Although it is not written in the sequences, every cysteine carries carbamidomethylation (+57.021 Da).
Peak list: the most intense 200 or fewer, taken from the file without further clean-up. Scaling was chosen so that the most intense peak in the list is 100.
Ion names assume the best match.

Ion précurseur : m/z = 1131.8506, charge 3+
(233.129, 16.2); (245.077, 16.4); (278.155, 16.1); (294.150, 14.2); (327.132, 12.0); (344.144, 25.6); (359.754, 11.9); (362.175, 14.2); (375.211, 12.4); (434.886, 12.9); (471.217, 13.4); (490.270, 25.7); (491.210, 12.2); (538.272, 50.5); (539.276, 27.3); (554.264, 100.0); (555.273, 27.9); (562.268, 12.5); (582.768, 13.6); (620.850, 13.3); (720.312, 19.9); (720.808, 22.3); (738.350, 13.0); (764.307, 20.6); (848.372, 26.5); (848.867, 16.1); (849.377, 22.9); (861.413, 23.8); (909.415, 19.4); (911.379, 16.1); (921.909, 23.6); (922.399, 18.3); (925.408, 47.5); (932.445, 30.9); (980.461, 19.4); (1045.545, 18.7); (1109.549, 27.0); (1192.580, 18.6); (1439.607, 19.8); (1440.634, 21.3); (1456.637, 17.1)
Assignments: a2 = 233.13 | y2 = 294.15 | internal-VDE = 344.14 | internal-FVD = 362.18 | y4-CH4SO = 490.27 | y4 = 554.26 | y4 iso1 = 555.27 | b6 = 764.31 | y8-CH4SO = 861.41 | b7 = 911.38 | y8 = 925.41 | y9-CH4SO = 932.45 | y10 = 1109.55 | b12 = 1439.61
First choice: YPMDQEFSVDNLQQFVDEVLAGNAEPYM(ox)K
Certainty: 55%
Neutral mass: 3392.530 Da

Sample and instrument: The peptides come from proteins digested with trypsin. Fragmentation was carried out by HCD.